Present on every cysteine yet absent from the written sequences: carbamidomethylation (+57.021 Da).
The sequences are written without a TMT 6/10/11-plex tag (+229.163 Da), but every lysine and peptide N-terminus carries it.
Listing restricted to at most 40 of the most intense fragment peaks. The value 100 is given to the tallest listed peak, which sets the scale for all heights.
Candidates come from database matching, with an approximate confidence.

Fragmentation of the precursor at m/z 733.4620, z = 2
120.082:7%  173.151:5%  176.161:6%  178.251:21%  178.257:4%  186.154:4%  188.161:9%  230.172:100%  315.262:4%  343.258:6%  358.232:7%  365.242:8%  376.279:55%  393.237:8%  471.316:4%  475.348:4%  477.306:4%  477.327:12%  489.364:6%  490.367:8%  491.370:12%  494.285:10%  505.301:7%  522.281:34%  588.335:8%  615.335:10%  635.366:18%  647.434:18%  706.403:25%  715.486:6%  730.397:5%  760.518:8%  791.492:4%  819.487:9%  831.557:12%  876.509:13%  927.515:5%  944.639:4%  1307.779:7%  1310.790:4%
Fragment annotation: 230.172: tag ion | 365.242: a1 | 376.279: y1 | 393.237: b1 | 477.327: y2 | 494.285: a2 | 522.281: b2 | 635.366: b3 | 647.434: y4 | 706.403: b4 | 760.518: y5 | 791.492: a5 | 819.487: b5 | 831.557: y6 | 876.509: b6 | 944.639: y7
Leading candidate: YEIAIGITK (prob. 99%)
Molecular formula: C63[13C]8H118N12[15N]2O18 | Theoretical neutral mass: 1464.8958 Da | Intensity explained: 67% | Cleavages seen: 8 of 8 | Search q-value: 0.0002 | Protein: ABC transporter related (Dhaf_4465, B8FVR6) | Position in protein: 487-495 | Protein's organism: Desulfitobacterium hafniense | Measured neutral mass: 1464.909 Da | Order not fixed by the main ion series: none

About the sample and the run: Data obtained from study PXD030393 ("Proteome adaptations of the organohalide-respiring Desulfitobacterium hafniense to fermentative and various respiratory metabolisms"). The sample analysed here came from Desulfitobacterium hafniense DCB-2. Recorded for this sample: strain: DCB-2; material: cells; extract: OFF-Gel peptide fraction; fraction: 07. enzyme=trypsin. Instrument used: Orbitrap Fusion Lumos. Fragmentation used: HCD.